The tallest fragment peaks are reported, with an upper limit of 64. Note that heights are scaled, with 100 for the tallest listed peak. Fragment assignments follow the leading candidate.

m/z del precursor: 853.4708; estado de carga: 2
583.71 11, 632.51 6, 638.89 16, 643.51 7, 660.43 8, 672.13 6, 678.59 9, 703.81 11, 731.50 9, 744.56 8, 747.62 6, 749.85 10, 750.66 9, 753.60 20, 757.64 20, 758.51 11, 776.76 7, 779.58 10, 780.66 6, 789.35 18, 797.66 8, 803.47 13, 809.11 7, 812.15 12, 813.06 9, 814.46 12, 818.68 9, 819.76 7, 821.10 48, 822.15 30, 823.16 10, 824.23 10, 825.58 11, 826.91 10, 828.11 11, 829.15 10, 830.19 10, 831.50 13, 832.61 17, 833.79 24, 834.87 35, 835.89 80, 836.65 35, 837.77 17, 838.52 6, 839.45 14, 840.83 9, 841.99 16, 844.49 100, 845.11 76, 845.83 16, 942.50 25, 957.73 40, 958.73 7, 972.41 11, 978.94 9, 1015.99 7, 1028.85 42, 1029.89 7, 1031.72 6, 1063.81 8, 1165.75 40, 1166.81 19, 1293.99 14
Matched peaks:
643.51  y6
757.64  y7
957.73  y9
1028.85  y10
1165.75  y11
583.71  y11^2
1293.99  y12
789.35  y15^2
678.59  b6
1063.81  b10
660.43  b6-H2O
731.50  b7-H2O
832.61  b8-H2O
844.49  parent-H2O^2
758.51  y7 13C
958.73  y9 13C
1029.89  y10 13C
1166.81  y11 13C
Candidate: EGIIQHATVNNLAIGR [confident, 99%]
Mods: none
Mass error: -0.0 ppm
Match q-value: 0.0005
Order not fixed by the main ion series: G2-I4, T8-V9, N11-R16

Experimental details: Species: Selaginella moellendorffii. Recorded for this sample: run type: fraction series; material: green tissue; extract: native protein extract, size exclusion chromatography; fraction: SEC fraction 06. enzyme=trypsin. The spectra were recorded on Orbitrap Fusion Lumos. Fragment masses are of low resolution, good to about 0.5 m/z.